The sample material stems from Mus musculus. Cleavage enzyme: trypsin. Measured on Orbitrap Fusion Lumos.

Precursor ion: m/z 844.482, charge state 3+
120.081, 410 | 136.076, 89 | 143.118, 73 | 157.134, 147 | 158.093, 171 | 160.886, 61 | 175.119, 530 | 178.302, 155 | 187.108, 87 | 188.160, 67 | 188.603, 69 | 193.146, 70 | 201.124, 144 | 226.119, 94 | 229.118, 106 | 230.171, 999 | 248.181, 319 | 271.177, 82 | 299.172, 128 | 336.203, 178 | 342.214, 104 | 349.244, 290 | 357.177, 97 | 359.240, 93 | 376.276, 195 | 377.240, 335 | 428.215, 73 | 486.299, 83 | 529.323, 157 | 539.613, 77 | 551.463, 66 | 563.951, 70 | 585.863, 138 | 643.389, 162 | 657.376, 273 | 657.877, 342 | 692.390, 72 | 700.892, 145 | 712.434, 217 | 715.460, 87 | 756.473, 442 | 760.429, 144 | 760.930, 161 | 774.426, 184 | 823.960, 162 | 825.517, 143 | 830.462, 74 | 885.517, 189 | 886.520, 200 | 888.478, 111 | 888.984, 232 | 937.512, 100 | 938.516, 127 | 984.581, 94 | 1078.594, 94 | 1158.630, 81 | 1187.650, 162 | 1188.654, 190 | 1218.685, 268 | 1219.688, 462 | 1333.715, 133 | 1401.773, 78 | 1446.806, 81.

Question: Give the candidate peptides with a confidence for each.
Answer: [+229.1629]-FPVRLENIDSFVELGQVALR [very strong, 99%]

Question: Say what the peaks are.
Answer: 120.081: F immonium, 158.093: y1-NH3, 175.119: y1, 201.124: int(ID-CO), 229.118: int(ID), 230.171: cleaved tag, 271.177: y2-NH3, 299.172: int(LGQ), 342.214: y3-NH3, 349.244: a1, 357.177: int(LEN), 359.240: y3, 377.240: b1, 428.215: int(ELGQ), 486.299: b6++, 643.389: y6, 657.376: b9++, 657.877: b9++ isotope, 700.892: b10++, 712.434: b4-NH3, 756.473: y7, 774.426: b11++, 823.960: b12++, 825.517: b5-NH3, 885.517: y8, 886.520: y8 isotope, 888.478: b13++, 888.984: b13++ isotope, 984.581: y9, 1078.594: b17-NH3++, 1218.685: y11, 1333.715: y12, 1446.806: y13

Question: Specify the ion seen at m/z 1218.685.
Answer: mz=1218.685; ion=y11; description=the last 11 residues (SFVELGQVALR), charge 1+

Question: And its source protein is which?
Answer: Nicastrin (Ncstn, P57716), residues 351 to 370.

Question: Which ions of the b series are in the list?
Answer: b1, b6, b9, b10, b11, b12 and b13.

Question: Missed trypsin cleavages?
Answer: After R4; 1 in total.